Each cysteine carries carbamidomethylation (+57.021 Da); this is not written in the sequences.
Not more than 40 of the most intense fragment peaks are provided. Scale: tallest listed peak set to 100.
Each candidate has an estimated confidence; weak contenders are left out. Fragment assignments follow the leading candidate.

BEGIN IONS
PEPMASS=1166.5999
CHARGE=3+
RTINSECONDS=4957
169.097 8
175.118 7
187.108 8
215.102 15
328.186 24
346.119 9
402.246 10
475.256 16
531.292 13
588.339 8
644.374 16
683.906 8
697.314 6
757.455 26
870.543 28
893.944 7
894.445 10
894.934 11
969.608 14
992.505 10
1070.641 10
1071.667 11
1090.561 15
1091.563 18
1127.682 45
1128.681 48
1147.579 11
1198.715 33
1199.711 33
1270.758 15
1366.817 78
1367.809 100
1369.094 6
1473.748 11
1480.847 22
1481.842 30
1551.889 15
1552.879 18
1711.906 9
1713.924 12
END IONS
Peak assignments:
- y(13) iso1, 1367.809
- y(13), 1366.817
- y(10) iso1, 1128.681
- y(10), 1127.682
- y(11) iso1, 1199.711
- y(11), 1198.715
- y(14) iso1, 1481.842
- y(7), 870.543
- y(6), 757.455
- b(3), 328.186
- y(14), 1480.847
- y(15) iso1, 1552.879
- b(9) iso1, 1091.563
- b(4), 475.256
- y(5), 644.374
- y(15), 1551.889
- b(2), 215.102
- b(9), 1090.561
- y(8), 969.608
- y(4), 531.292
- b(10), 1147.579
- b(16)^2+ iso1, 894.445
- y(9), 1070.641
- y(3), 402.246
- y(16), 1711.906
- NAC internal, 346.119
- a(2), 187.108
- PA internal, 169.097
- y(13)^2+, 683.906
- b(5), 588.339
- b(16)^2+, 893.944
- y(1), 175.118
Assignment: DVLFLKDCVGPEVENACANPAAGTVILLENLR (confidence 99%)
Mods: only the fixed ones
Theoretical neutral mass: 3496.7694 Da
Intensity explained: 90%
Backbone bonds with an ion: 20 of 31
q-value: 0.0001
Source protein: Phosphoglycerate kinase 1 (Pgk1, P09411)
Position in protein: 92-123
Order not shown by the fragments: D1-V2, K6-V9, P11-A16, P20-A21, N30-L31

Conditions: Organism(s): Mus musculus. Experimental condition: material: tibialis anterior muscle (pooled); extract: diGly (K-ε-GG) ubiquitin remnant peptide enrichment. Protein cleavage by trypsin. The spectra come from Orbitrap Fusion Lumos, and fragmentation was by HCD.